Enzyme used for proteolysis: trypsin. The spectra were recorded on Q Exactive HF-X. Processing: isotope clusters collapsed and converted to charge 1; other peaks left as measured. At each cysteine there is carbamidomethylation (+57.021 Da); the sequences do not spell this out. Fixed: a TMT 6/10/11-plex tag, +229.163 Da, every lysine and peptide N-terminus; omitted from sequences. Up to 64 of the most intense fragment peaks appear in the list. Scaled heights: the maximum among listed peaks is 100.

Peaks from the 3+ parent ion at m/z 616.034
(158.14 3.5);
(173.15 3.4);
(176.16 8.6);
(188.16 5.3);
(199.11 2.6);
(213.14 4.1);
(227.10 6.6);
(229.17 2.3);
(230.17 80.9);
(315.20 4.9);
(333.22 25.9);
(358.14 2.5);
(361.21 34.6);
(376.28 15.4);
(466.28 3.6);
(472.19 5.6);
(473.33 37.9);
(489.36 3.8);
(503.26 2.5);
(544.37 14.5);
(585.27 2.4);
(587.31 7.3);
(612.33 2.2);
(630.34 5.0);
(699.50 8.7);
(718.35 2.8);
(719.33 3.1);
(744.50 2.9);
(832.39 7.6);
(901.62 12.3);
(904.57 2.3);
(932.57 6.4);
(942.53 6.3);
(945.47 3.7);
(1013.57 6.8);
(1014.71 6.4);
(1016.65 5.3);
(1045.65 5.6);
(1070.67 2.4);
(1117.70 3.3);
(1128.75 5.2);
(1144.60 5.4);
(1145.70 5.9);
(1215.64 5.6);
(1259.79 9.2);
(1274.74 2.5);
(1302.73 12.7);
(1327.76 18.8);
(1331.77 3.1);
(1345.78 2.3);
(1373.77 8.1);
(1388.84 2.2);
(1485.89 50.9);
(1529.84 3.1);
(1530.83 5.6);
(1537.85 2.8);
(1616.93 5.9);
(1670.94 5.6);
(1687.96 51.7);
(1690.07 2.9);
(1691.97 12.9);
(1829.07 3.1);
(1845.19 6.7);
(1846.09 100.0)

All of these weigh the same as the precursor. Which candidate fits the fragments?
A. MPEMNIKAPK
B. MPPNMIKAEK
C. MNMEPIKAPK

Option A, MPEMNIKAPK.

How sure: 0.99
Annotation:
376.28 → y1
473.33 → y2
544.37 → y3
901.62 → y4
1014.71 → y5
1128.75 → y6
1259.79 → y7
1388.84 → y8
1485.89 → y9
361.21 → b1
587.31 → b3
718.35 → b4
832.39 → b5
945.47 → b6
1302.73 → b7
1373.77 → b8
333.22 → a1
1274.74 → a7
1345.78 → a8
1846.09 → prec
358.14 → internal PEM
472.19 → internal PEMN
585.27 → internal PEMNI
942.53 → internal PEMNIK
230.17 → tag ion